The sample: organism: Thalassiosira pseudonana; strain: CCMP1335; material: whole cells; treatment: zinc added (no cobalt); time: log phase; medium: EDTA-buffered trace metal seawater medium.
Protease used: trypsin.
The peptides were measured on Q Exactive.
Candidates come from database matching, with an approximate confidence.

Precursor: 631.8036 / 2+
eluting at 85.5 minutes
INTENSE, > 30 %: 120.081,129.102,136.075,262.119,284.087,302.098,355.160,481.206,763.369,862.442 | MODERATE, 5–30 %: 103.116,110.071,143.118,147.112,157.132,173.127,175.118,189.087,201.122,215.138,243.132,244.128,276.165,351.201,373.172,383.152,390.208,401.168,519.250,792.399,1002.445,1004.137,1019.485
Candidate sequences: {"EGDVVMLENTR": 0.99}
Calculated monoisotopic mass: 1261.5973 Da; Precursor mass error: -3.6 ppm; Matched intensity: 40%; Backbone bonds with an ion: 7 of 10; Source protein: Phosphoglycerate kinase (PGK3, B8LCH6); Position in protein: 112-122; Order not fixed by the main ion series: E1-D3, M6-L7
Identified fragments:
* 175.118 = y1
* 276.165 = y2
* 284.087 = b3-H2O
* 302.098 = b3
* 373.172 = a4
* 383.152 = b4-H2O
* 390.208 = y3
* 401.168 = b4
* 519.250 = y4
* 763.369 = y6
* 862.442 = y7